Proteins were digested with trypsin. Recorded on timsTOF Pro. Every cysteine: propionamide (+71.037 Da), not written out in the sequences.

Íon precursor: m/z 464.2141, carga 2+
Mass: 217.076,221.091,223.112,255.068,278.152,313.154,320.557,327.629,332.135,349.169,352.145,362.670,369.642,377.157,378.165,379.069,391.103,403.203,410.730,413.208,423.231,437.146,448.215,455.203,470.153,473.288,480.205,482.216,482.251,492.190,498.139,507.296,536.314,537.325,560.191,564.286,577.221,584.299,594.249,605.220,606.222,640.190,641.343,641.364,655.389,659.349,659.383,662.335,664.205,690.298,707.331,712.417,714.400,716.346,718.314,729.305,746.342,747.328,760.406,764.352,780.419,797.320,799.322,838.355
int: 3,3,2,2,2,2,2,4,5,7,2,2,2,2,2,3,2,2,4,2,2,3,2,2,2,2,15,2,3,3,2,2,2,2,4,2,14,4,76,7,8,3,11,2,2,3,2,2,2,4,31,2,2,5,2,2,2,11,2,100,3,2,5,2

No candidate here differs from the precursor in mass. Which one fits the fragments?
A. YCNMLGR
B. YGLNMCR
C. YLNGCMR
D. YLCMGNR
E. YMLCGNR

B; YGLNMCR. Count the b and y ions that match: 1 for A, 7 for B, 3 for C, 1 for D and 1 for E.

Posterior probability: 99%
Labelled peaks:
m/z 221.09: b2
m/z 332.14: y2-NH3
m/z 349.17: y2
m/z 448.22: b4
m/z 455.20: p-H2O 2+
m/z 480.21: y3
m/z 577.22: y4-NH3
m/z 594.25: y4
m/z 690.30: y5-NH3
m/z 707.33: y5
m/z 747.33: y6-NH3
m/z 764.35: y6